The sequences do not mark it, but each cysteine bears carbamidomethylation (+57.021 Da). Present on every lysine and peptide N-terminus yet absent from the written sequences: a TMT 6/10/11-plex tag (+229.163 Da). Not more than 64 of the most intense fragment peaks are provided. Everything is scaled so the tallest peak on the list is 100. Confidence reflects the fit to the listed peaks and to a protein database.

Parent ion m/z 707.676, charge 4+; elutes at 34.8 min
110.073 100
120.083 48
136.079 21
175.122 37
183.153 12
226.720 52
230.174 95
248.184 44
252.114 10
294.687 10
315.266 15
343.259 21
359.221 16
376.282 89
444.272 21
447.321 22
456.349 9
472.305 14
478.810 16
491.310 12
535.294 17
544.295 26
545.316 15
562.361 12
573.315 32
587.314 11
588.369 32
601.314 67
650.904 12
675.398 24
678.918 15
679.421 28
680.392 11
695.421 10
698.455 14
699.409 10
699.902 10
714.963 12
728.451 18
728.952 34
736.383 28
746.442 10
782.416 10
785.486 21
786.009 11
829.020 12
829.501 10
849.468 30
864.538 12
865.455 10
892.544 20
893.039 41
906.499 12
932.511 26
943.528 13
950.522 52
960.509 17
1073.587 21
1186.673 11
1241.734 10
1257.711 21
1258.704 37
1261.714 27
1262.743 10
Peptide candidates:
  GQPSKPFVGVLSAGINAASPN[+0.9840]K (confidence 0.90)
Modifications: deamidation on N21; Monoisotopic mass: 2826.6212 Da; Share of listed intensity explained: 28%; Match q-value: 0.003; Protein's organism: Escherichia coli; Neutral mass: 2826.675 Da; Order not shown by the fragments: G1-K5, P6-G9, L11-G14, I15-A17
Ion assignments:
m/z 120.08: imm F
m/z 230.17: tag ion
m/z 294.69: y3++
m/z 376.28: y1
m/z 478.81: b5++
m/z 491.31: y2
m/z 588.37: y3
m/z 675.40: y4
m/z 678.92: b9++
m/z 728.45: b10++
m/z 746.44: y5
m/z 892.54: b14++
m/z 893.04: b14++ isotope
m/z 1262.74: y21-NH3++

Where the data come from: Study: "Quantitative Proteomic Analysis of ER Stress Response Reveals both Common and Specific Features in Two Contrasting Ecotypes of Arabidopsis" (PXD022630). Material from Arabidopsis thaliana was analysed. Protease: trypsin. Note that the data were acquired on Q Exactive with HCD fragmentation.